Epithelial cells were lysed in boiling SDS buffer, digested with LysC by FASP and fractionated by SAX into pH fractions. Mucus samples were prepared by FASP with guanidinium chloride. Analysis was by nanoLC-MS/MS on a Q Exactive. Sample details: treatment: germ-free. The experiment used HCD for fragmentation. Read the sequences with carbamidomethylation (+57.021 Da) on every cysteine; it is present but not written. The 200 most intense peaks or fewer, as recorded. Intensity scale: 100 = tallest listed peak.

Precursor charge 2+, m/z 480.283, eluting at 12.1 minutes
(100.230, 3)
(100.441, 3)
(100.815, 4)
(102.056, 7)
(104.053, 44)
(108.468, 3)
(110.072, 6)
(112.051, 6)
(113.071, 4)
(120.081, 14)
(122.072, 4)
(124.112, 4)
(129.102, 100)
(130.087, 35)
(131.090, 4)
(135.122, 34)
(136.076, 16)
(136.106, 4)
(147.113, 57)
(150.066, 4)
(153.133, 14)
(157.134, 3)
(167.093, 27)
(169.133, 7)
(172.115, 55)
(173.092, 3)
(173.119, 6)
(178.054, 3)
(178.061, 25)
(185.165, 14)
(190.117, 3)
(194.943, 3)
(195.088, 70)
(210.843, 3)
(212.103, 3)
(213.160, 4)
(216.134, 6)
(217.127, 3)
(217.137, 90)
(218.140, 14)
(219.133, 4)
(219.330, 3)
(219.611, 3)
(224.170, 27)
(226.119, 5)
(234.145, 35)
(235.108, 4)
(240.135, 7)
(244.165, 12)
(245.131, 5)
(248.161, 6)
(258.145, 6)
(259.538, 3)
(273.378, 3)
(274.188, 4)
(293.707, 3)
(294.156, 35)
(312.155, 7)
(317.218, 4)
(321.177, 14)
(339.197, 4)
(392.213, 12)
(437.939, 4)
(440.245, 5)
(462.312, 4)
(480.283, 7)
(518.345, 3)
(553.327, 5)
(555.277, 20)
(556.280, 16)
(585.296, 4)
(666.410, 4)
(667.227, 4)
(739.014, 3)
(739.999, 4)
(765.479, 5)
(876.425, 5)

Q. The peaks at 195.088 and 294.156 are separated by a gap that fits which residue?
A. The match is valine (V): gap 99.068, residue mass 99.068.

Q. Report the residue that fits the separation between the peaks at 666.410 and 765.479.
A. Here the gap is 99.069, a match for valine (V) with its residue mass of 99.068.

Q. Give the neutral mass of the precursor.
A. Evaluating 2 × (m/z − 1.00728) gives 958.551 Da.

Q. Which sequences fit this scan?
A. GHVILTDAK(+6.02), probability 0.99

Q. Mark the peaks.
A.
H immonium: 110.072
y1-H2O: 135.122
y1-NH3: 136.106
y1: 153.133
a2: 167.093
b2: 195.088
y2: 224.170
b3: 294.156
y3: 339.197
y4: 440.245
parent++: 480.283
y5: 553.327
y6: 666.410
y7: 765.479

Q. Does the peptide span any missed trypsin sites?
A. No site was missed.

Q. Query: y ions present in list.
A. y1, y2, y3, y4, y5, y6 and y7.